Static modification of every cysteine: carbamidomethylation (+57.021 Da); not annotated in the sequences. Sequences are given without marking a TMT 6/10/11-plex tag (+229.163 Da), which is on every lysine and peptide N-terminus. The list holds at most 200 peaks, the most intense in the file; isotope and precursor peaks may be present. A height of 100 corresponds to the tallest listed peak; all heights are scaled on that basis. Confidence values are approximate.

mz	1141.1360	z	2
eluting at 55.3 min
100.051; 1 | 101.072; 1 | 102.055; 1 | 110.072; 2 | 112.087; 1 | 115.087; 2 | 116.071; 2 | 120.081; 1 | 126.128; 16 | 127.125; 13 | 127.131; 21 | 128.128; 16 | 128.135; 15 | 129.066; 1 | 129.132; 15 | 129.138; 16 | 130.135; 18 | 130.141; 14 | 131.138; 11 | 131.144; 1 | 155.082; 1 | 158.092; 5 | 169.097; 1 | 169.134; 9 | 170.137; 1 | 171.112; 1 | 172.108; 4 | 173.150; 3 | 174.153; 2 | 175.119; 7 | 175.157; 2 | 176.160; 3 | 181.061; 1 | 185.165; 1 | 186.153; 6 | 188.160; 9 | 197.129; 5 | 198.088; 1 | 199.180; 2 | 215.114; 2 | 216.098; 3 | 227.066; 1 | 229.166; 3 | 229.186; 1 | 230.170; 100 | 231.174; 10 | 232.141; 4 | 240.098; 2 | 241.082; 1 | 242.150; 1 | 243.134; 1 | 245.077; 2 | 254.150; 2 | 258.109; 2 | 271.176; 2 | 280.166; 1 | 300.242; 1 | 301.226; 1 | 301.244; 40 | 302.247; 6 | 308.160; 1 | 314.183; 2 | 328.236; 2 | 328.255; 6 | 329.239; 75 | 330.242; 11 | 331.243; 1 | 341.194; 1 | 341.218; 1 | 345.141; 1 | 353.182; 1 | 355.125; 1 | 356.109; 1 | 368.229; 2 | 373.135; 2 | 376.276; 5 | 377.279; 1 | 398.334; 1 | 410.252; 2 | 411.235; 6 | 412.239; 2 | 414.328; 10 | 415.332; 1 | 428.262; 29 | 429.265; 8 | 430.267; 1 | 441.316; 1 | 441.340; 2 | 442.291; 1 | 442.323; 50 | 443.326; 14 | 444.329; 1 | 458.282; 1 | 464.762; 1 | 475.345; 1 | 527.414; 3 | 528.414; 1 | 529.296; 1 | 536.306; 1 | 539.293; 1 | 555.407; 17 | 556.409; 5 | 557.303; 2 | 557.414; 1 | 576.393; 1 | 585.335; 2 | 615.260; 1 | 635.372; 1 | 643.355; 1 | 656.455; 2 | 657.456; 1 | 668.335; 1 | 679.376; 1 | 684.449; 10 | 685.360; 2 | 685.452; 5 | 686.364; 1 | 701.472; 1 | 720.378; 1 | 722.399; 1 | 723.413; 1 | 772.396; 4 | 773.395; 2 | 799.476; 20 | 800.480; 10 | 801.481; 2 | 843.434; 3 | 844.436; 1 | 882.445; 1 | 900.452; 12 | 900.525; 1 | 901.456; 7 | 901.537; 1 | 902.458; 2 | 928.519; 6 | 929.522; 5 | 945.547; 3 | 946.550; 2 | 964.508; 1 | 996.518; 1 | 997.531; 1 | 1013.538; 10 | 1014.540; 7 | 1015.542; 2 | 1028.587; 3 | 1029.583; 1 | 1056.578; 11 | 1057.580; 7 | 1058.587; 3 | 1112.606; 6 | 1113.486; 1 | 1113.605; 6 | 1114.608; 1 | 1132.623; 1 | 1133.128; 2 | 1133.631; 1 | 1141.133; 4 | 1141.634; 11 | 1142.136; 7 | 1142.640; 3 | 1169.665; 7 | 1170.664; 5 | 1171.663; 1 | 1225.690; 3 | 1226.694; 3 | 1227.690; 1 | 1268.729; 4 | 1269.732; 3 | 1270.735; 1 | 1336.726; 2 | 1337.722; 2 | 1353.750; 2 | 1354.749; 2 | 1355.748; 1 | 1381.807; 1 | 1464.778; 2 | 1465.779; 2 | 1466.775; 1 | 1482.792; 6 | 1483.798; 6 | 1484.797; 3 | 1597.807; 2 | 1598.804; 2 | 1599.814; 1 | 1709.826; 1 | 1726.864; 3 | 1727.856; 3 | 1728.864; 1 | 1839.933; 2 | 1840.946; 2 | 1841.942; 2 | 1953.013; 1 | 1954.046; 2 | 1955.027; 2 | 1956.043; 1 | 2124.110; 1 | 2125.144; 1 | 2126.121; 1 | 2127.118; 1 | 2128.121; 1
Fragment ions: 230.170 tag ion; 329.239 b1; 442.323 b2; 301.244 a1; 428.262 y4; 127.131 tag reporter; 799.476 b5; 130.135 tag reporter; 555.407 b3; 129.138 tag reporter; 126.128 tag reporter; 128.128 tag reporter; 129.132 tag reporter; 128.135 tag reporter; 443.326 b2 isotope; 130.141 tag reporter; 127.125 tag reporter; 900.452 y9; 131.138 tag reporter; 330.242 b1 isotope; 1056.578 b7; 1013.538 y10; 684.449 b4; 414.328 a2; 800.480 b5 isotope; 231.174 tag ion isotope; 169.134 int(PV-CO); 429.265 y4 isotope; 901.456 y9 isotope; 1169.665 b8; 1057.580 b7 isotope; 1014.540 y10 isotope; 175.119 y1; 1112.606 y11; 1483.798 y14 isotope; 1482.792 y14; 302.247 a1 isotope; 928.519 b6; 411.235 y4-NH3; 1113.605 y11 isotope; 685.452 b4 isotope; 556.409 b3 isotope; 929.522 b6 isotope; 158.092 y1-NH3; 1170.664 b8 isotope; 197.129 int(PV); 1268.729 b9; 772.396 y7; 232.141 y2; 1141.133 prec 2+; 843.434 y8; 1269.732 b9 isotope; 1225.690 y12; 527.414 a3; 216.098 int(SQ); 1484.797 y14 2nd isotope; 1058.587 b7 2nd isotope; 1726.864 y16; 1226.694 y12 isotope; 1727.856 y16 isotope; 1028.587 a7; 215.114 y2-NH3; 801.481 b5 2nd isotope; 1840.946 y17 isotope; 1465.779 y14-H2O isotope; 245.077 int(ED); 1133.128 prec-NH3 2+ isotope; 656.455 a4; 685.360 y6; 557.303 y5; 410.252 y4-H2O; 412.239 y4-NH3 isotope; 1464.778 y14-H2O; 1597.807 y15; 254.150 int(PVG); 258.109 int(EQ); 1015.542 y10 2nd isotope; 773.395 y7 isotope; 902.458 y9 2nd isotope; 1353.750 y13; 1337.722 y13-NH3 isotope; 373.135 int(DEQ); 240.098 int(EQ-H2O); 1336.726 y13-NH3; 1354.749 y13 isotope; 1598.804 y15 isotope; 1841.942 y17 2nd isotope; 1839.933 y17; 314.183 y3-NH3; 844.436 y8 isotope; 1381.807 b10; 1227.690 y12 2nd isotope; 668.335 y6-NH3; 1599.814 y15 2nd isotope; 1171.663 b8 2nd isotope; 1029.583 a7 isotope; 539.293 y5-H2O; 415.332 a2 isotope; 1132.623 prec-NH3 2+; 444.329 b2 2nd isotope; 112.087 imm R-NH3; 1728.864 y16 2nd isotope; 1114.608 y11 2nd isotope; 1466.775 y14-H2O 2nd isotope; 657.456 a4 isotope; 1953.013 y18; 345.141 int(SQE); 1270.735 b9 2nd isotope; 198.088 int(SQ-H2O); 900.525 a6; 170.137 int(PV-CO) isotope; 129.066 int(GA); 1133.631 prec-NH3 2+ 2nd isotope; 101.072 imm Q; 996.518 y10-NH3; 355.125 int(DEQ-H2O); 686.364 y6 isotope; 227.066 int(ED-H2O); 557.414 b3 2nd isotope; 430.267 y4 2nd isotope; 131.144 tag reporter; 243.134 int(IE); 331.243 b1 2nd isotope; 1355.748 y13 2nd isotope; 1709.826 y16-NH3; 341.218 int(QLV); 528.414 a3 isotope; 102.055 imm E; 242.150 int(QL); 882.445 y9-H2O; 171.112 int(LG)
Proposed peptide: VIIEDEQLVLGASQEPVGR, probability 99%
Modified residues: only the fixed ones
Chemical formula: C97[13C]4H170N25[15N]O33
Precursor mass error: +2.0 ppm
Protein match: Twinfilin-2 (Twf2, Q9Z0P5)
Protein positions: 30-48
Organism: Mus musculus
Residues the ladder does not order: P16-V17

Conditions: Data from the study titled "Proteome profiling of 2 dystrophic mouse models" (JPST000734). Species: Mus musculus. Conditions of this sample: strain: C57BL/6 background; material: tibialis anterior muscle; health: mixed: healthy and Duchenne muscular dystrophy models; time: 80 weeks of age; multiplexed genotypes: wild type, mdx, mdx52 (3 mice each); fraction: IEF fraction 18. Proteins were proteolysed with trypsin. Instrument used: Q Exactive. Fragmentation used: HCD.